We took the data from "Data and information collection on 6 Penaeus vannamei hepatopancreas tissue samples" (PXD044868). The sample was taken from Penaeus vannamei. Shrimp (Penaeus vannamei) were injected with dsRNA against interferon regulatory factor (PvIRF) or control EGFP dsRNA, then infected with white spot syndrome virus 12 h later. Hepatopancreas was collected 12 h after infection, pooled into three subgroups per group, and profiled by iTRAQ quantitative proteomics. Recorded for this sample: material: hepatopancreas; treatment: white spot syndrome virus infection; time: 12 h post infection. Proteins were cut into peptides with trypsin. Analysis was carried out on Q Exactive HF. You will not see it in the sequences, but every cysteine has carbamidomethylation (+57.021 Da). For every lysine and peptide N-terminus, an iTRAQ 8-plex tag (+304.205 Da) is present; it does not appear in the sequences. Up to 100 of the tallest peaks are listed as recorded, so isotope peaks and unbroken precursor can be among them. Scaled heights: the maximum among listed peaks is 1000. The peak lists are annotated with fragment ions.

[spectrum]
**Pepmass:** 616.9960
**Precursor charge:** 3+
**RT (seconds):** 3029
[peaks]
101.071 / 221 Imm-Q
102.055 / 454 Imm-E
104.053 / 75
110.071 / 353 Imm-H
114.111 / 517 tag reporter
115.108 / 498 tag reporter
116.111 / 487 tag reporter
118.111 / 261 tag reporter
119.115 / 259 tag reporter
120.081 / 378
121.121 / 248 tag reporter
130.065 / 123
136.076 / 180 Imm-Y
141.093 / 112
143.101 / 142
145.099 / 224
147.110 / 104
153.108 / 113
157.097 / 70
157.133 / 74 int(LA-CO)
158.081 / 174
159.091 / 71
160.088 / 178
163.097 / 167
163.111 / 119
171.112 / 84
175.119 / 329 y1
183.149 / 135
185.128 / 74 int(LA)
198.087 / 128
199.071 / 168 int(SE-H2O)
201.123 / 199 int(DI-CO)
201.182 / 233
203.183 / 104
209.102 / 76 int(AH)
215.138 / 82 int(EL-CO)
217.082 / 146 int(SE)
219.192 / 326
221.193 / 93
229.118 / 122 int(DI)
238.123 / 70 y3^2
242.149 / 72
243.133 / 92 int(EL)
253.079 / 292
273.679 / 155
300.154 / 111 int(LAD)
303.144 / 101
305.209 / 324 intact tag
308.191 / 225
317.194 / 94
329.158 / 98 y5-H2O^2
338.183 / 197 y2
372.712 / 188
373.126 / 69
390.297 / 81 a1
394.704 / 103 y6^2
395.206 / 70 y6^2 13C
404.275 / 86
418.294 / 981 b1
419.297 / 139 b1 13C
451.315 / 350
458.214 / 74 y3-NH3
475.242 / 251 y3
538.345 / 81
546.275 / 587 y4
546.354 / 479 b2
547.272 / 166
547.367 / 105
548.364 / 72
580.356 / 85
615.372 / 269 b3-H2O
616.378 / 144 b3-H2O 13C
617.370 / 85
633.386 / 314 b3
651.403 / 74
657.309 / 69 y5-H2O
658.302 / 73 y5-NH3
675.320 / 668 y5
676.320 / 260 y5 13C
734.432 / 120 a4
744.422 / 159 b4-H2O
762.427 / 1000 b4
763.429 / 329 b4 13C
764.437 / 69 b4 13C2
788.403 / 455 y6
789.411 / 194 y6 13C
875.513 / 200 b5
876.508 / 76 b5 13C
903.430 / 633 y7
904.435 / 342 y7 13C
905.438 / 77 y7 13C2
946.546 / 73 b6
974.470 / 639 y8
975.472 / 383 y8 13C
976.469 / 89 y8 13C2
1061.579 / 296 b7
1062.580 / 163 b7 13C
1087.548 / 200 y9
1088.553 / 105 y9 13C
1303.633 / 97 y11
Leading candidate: LQSELADIEAHYR (99%)
Precursor error: -1.2 ppm | Bonds covered: 12 of 12 | Protein: Protein phosphatase 1 regulatory subunit 21 (C7M84_004167, A0A3R7N4Q6) | Location: 122-134 | Species: Penaeus vannamei | Neutral mass: 1847.966 Da